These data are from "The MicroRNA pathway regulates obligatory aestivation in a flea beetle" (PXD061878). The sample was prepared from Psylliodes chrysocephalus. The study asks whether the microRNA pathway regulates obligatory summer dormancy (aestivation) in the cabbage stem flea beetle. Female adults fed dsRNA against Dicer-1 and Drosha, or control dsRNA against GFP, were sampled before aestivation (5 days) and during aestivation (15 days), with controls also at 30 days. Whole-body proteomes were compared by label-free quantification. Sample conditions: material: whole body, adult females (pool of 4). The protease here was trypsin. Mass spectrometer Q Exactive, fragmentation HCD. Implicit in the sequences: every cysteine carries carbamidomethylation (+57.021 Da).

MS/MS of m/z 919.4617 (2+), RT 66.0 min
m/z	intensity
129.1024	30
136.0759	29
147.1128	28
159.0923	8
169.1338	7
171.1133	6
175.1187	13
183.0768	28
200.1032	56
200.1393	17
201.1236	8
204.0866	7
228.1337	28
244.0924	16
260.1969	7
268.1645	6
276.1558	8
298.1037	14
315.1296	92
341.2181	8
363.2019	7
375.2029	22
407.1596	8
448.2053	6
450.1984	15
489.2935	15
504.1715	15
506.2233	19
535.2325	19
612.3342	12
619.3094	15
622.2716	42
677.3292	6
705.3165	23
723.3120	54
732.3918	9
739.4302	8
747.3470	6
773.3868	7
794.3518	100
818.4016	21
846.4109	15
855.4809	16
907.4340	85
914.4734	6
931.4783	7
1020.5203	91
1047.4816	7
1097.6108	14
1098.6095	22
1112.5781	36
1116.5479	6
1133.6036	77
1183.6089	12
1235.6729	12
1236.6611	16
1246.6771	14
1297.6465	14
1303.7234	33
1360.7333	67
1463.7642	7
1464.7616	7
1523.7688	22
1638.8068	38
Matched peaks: y1 +K (147.1128), y2 +E (276.1558), y4 +GD (448.2053), y5 +S (535.2325), y6 +S (622.2716), y7 +T (723.3120), y8 +A (794.3518), y9 +L (907.4340), y10 +L (1020.5203), y11 +L (1133.6036), y12 +L (1246.6771), y13 +G (1303.7234), y14 +G (1360.7333), y15 +Y (1523.7688), y16 +D (1638.8068), b2 +AQ (200.1032), b3 +D (315.1296), b7 (705.3165), b8 +L (818.4016), b9 +L (931.4783), y1-H2O (129.1024), b2-NH3 (183.0768), b3-NH3 (298.1037), b9-NH3 (914.4734), b11-H2O (1097.6108), a7 (677.3292), internal GL (171.1133), internal GGL (228.1337), internal QD (244.0924), internal GGLL (341.2181), imm Y (136.0759)
Top candidate: AQDYGGLLLLATSSGDEK
Estimated confidence: almost certain
Mods: none; Chemical formula: C79H128N20O30; Theoretical neutral mass: 1836.9105 Da; Intensity explained: 73%; Bonds covered: 15 of 17; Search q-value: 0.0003; Source protein: Coatomer subunit beta' (PSYICH_LOCUS5476, A0A9P0CRC7); Protein positions: 694-711; Taxon: Psylliodes chrysocephalus; Precursor neutral mass: 1836.909 Da